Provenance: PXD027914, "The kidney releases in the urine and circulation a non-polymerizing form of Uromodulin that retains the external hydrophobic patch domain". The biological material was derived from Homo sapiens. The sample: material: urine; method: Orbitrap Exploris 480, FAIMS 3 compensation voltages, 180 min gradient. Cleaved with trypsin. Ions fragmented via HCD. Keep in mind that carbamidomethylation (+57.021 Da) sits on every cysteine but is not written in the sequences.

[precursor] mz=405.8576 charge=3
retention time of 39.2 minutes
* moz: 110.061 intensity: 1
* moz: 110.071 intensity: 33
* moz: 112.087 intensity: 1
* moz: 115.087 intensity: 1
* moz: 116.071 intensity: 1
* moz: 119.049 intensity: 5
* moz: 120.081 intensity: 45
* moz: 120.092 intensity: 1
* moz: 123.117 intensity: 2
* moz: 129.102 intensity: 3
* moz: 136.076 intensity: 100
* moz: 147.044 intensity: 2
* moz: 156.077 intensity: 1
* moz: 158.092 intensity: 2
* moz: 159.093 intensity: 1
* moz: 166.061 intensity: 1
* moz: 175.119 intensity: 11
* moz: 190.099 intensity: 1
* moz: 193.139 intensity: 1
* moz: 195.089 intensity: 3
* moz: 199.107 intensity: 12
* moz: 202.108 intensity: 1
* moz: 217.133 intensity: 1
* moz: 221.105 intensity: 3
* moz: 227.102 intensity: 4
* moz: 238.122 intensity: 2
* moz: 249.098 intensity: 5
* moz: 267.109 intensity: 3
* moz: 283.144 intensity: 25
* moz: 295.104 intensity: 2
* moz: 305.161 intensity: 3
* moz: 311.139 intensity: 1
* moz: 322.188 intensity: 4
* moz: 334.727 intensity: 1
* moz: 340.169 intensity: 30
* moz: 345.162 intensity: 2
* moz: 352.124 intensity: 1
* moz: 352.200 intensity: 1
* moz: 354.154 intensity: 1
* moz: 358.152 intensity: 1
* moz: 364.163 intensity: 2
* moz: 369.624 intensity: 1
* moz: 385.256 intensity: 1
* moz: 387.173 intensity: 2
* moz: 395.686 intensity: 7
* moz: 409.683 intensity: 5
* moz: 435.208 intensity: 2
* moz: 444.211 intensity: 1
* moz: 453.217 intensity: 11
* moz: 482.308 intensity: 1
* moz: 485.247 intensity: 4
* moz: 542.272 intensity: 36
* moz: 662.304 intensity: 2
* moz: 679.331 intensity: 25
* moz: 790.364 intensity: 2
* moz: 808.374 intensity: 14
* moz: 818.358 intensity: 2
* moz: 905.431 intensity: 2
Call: YFPEHGYFR
Confidence: very strong, 99%
Other contenders: none close
Theoretical neutral mass: 1214.5509 Da
Precursor mass error: +0.1 ppm
Intensity explained: 88%
Cleavages seen: 7 of 8
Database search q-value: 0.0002
Peptide ends: one end was not made by the enzyme
Stretches of unproven order: Y1-F2
Fragment assignments:
* moz: 110.061 intensity: 1 annotation: unassigned
* moz: 110.071 intensity: 33 annotation: imm(H)
* moz: 112.087 intensity: 1 annotation: imm(R-NH3)
* moz: 115.087 intensity: 1 annotation: unassigned
* moz: 116.071 intensity: 1 annotation: unassigned
* moz: 119.049 intensity: 5 annotation: unassigned
* moz: 120.081 intensity: 45 annotation: imm(F)
* moz: 120.092 intensity: 1 annotation: unassigned
* moz: 123.117 intensity: 2 annotation: unassigned
* moz: 129.102 intensity: 3 annotation: unassigned
* moz: 136.076 intensity: 100 annotation: imm(Y)
* moz: 147.044 intensity: 2 annotation: unassigned
* moz: 156.077 intensity: 1 annotation: unassigned
* moz: 158.092 intensity: 2 annotation: y1-NH3
* moz: 159.093 intensity: 1 annotation: unassigned
* moz: 166.061 intensity: 1 annotation: unassigned
* moz: 175.119 intensity: 11 annotation: y1
* moz: 190.099 intensity: 1 annotation: unassigned
* moz: 193.139 intensity: 1 annotation: unassigned
* moz: 195.089 intensity: 3 annotation: HG internal
* moz: 199.107 intensity: 12 annotation: PE-CO internal
* moz: 202.108 intensity: 1 annotation: unassigned
* moz: 217.133 intensity: 1 annotation: unassigned
* moz: 221.105 intensity: 3 annotation: unassigned
* moz: 227.102 intensity: 4 annotation: PE internal
* moz: 238.122 intensity: 2 annotation: unassigned
* moz: 249.098 intensity: 5 annotation: EH-H2O internal
* moz: 267.109 intensity: 3 annotation: EH internal
* moz: 283.144 intensity: 25 annotation: a2
* moz: 295.104 intensity: 2 annotation: unassigned
* moz: 305.161 intensity: 3 annotation: y2-NH3
* moz: 311.139 intensity: 1 annotation: b2
* moz: 322.188 intensity: 4 annotation: y2
* moz: 334.727 intensity: 1 annotation: unassigned
* moz: 340.169 intensity: 30 annotation: y5(2+)
* moz: 345.162 intensity: 2 annotation: unassigned
* moz: 352.124 intensity: 1 annotation: unassigned
* moz: 352.200 intensity: 1 annotation: unassigned
* moz: 354.154 intensity: 1 annotation: unassigned
* moz: 358.152 intensity: 1 annotation: HGY internal
* moz: 364.163 intensity: 2 annotation: PEH internal
* moz: 369.624 intensity: 1 annotation: unassigned
* moz: 385.256 intensity: 1 annotation: unassigned
* moz: 387.173 intensity: 2 annotation: unassigned
* moz: 395.686 intensity: 7 annotation: y6-H2O(2+)
* moz: 409.683 intensity: 5 annotation: unassigned
* moz: 435.208 intensity: 2 annotation: unassigned
* moz: 444.211 intensity: 1 annotation: y7-H2O(2+)
* moz: 453.217 intensity: 11 annotation: y7(2+)
* moz: 482.308 intensity: 1 annotation: unassigned
* moz: 485.247 intensity: 4 annotation: y3
* moz: 542.272 intensity: 36 annotation: y4
* moz: 662.304 intensity: 2 annotation: y5-NH3
* moz: 679.331 intensity: 25 annotation: y5
* moz: 790.364 intensity: 2 annotation: y6-H2O
* moz: 808.374 intensity: 14 annotation: y6
* moz: 818.358 intensity: 2 annotation: unassigned
* moz: 905.431 intensity: 2 annotation: y7